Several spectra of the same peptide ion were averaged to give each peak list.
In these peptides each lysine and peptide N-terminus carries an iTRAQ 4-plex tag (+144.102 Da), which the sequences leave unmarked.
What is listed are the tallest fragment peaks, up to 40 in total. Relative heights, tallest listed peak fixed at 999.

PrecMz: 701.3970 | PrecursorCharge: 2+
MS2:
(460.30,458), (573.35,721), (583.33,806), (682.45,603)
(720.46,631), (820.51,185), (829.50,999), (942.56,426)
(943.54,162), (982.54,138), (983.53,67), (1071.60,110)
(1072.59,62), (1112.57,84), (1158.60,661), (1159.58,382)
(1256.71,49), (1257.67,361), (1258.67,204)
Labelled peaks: [(583.33, "y3"), (682.45, "y4"), (829.50, "y5"), (942.56, "y6"), (1071.60, "y7"), (1158.60, "y8"), (460.30, "b3"), (573.35, "b4"), (720.46, "b5"), (982.54, "b7"), (943.54, "y6 13C"), (983.53, "b7 13C"), (1072.59, "y7 13C"), (1159.58, "y8 13C")]
Best candidate: VSELFVYEK (99%)
Mods: only the fixed ones; Elemental formula: C61[13C]6H104N12[15N]2O18; Order taken from the database: E8-K9

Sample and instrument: The specimen is from Arabidopsis thaliana. Fragmentation was done with CID. Fragments were measured at unit resolution, so match them within 0.5 m/z.